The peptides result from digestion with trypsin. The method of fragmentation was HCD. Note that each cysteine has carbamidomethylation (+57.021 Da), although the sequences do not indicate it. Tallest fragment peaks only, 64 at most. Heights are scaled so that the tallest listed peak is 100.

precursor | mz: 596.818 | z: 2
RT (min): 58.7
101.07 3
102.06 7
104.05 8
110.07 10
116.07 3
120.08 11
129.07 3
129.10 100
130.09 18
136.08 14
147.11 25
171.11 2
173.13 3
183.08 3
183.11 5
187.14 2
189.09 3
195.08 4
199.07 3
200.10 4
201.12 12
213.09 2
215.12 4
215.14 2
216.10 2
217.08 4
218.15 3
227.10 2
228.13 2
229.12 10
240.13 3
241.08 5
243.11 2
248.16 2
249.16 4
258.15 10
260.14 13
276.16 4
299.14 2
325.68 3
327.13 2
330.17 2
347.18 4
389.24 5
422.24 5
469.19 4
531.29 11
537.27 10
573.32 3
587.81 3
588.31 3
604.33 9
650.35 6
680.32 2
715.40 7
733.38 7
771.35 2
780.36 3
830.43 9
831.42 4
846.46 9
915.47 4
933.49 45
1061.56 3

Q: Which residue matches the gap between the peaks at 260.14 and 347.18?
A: The step is 87.04; serine (S) has residue mass 87.03 and matches it.

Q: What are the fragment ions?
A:
147.11  y1
276.16  y2
389.24  y3
604.33  y5
733.38  y6
846.46  y7
933.49  y8
531.29  y9(2+)
260.14  b2
347.18  b3
129.10  y1-H2O
130.09  y1-NH3
258.15  y2-H2O
915.47  y8-H2O
243.11  b2-NH3
587.81  prec-H2O(2+)
330.17  SLE internal
101.07  immonium Q
102.06  immonium E
104.05  immonium M
588.31  prec-H2O(2+) iso1

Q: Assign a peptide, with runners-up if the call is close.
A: {"MKSLESQLEK": "99%"}

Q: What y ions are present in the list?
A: y1, y2, y3, y5, y6, y7, y8 and y9.

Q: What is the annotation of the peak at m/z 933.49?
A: The ion y8 gives the peak at m/z 933.49; it corresponds to the last 8 residues (SLESQLEK), charge 1+.

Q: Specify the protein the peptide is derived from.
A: Asialoglycoprotein receptor 1 (ASGR1, P07306), residues 102 to 111.

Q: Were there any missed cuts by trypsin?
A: Missed after K2; count 1.